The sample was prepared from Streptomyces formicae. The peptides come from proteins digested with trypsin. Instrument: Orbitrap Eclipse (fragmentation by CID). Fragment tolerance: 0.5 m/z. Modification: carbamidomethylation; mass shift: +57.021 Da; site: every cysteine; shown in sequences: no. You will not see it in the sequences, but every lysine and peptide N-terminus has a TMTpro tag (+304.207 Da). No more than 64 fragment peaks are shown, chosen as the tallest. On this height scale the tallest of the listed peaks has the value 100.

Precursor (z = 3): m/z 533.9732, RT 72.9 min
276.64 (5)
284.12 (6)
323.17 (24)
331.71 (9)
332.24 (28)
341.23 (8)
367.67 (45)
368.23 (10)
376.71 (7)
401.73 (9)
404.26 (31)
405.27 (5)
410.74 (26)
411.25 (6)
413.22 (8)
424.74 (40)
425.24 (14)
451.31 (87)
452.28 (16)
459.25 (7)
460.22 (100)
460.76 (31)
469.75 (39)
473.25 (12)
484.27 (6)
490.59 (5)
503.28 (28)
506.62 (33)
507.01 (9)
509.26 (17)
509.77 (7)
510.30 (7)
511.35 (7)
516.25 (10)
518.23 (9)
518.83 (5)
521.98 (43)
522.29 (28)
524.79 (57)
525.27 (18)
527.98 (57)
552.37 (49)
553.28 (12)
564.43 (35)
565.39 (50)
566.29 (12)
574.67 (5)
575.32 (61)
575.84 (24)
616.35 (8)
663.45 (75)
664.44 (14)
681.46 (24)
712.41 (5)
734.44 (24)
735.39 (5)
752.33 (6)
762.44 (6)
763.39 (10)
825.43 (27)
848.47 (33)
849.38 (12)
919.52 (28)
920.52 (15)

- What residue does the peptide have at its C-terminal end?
  K (lysine).

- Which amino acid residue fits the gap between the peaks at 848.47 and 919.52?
  With a residue mass of 71.04, alanine (A) matches the gap of 71.05.

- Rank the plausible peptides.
  1. M[Oxidation]LPWAETK (0.99)

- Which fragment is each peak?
  y1 451.31 | y2 552.37 | y3 681.46 | y3++ 341.23 | y4 752.33 | y4++ 376.71 | y5++ 469.75 | y6++ 518.23 | b2 565.39 | b4 848.47 | b4++ 424.74 | b5 919.52 | b5++ 460.22 | b6++ 524.79 | y4-H2O 734.44 | y6-H2O++ 509.26 | b7++ or y7++ 575.32 | precursor-H2O+++ 527.98 | y2 isotope 553.28 | b2 isotope 566.29 | b4 isotope 849.38 | b5 isotope 920.52

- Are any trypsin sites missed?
  Missed cleavages: none.

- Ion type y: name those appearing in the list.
  y1, y2, y3, y4, y5 and y6.